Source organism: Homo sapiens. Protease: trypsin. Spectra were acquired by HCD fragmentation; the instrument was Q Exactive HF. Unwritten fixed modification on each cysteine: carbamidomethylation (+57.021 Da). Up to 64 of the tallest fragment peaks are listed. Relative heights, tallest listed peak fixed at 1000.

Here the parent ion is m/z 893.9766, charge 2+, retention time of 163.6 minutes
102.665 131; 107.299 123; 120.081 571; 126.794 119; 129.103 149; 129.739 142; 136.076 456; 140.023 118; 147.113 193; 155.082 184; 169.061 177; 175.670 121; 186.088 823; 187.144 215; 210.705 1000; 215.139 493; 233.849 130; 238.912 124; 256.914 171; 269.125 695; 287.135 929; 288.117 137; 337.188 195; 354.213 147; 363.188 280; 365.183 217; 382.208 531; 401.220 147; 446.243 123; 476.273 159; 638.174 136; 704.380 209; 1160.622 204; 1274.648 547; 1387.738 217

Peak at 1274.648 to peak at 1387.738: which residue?
The separation is 113.090, consistent with leucine or isoleucine (L/I) at residue mass 113.084.

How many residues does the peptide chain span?
The peptide is 17 residues long.

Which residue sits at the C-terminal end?
K, lysine.

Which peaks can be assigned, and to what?
147.113 y1, 363.188 y3, 476.273 y4, 704.380 y6, 1274.648 y12, 1387.738 y13, 186.088 b2, 287.135 b3, 129.103 y1-18, 169.061 b2-17, 269.125 b3-18, 382.208 b4-18, 187.144 internal TL-28, 215.139 internal TL

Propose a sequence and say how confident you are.
GQTLIDGGILDDIISEK
Chance of being right: 99%

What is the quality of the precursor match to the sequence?
The error is +1.5 ppm relative to the theoretical m/z of 893.9753.

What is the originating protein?
Utrophin (UTRN, P46939), residues 1294 to 1310.

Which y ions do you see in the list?
y1, y3, y4, y6, y12 and y13.

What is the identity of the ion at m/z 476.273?
The peak at m/z 476.273 is assigned to y4, which represents the last 4 residues (ISEK), charge 1+.